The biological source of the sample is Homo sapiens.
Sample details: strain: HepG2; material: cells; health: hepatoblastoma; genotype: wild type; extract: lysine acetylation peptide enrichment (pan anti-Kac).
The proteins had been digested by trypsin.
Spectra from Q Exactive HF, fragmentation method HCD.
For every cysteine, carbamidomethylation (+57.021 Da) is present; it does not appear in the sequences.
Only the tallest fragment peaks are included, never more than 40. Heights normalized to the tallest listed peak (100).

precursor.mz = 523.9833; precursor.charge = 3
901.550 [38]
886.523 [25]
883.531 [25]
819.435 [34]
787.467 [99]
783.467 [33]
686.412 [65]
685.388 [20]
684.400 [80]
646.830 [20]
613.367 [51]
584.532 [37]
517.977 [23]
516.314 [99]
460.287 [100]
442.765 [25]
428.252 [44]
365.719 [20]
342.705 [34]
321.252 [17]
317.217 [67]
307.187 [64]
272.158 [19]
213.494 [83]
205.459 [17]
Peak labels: no assignments
Likeliest peptide: not identified
Neutral mass: 1568.928 Da